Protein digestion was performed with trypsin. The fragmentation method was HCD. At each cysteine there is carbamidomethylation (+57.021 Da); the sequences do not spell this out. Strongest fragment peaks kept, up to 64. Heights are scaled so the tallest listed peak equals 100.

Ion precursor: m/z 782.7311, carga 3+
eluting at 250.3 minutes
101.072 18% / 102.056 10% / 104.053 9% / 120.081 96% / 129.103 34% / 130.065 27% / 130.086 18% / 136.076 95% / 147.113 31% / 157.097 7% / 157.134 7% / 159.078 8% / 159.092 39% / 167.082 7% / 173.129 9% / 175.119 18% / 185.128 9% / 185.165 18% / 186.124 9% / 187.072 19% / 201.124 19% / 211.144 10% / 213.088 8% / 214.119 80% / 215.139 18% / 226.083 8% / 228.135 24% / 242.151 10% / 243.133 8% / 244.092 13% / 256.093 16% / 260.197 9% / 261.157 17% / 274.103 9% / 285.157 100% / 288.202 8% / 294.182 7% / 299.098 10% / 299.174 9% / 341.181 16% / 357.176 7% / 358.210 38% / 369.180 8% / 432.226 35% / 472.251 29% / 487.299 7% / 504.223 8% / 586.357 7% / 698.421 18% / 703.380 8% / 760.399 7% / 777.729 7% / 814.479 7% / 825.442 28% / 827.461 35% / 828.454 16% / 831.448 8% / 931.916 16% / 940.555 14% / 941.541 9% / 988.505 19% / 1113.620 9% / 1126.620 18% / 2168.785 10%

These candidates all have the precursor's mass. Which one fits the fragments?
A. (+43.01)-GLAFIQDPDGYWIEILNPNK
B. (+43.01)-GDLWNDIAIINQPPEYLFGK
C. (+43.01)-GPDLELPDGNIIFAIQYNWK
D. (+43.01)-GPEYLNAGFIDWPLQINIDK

Best fit: A

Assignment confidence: 99%
Ion assignments: Q immonium at 101.07 | E immonium at 102.06 | F immonium at 120.08 | y1-18 at 129.10 | y1-17 at 130.09 | Y immonium at 136.08 | y1 at 147.11 | int(LA-28) at 157.13 | W immonium at 159.09 | int(LA) at 185.13 | a2 at 186.12 | int(DP) at 213.09 | b2 at 214.12 | int(IE-28) at 215.14 | int(LN) at 228.14 | int(IQ) at 242.15 | int(IE) at 243.13 | int(QD) at 244.09 | y2 at 261.16 | b3 at 285.16 | y3-17 at 341.18 | int(IQD) at 357.18 | y3 at 358.21 | b4 at 432.23 | y4 at 472.25 | y6 at 698.42 | y7 at 827.46 | y8 at 940.56 | y9 at 1126.62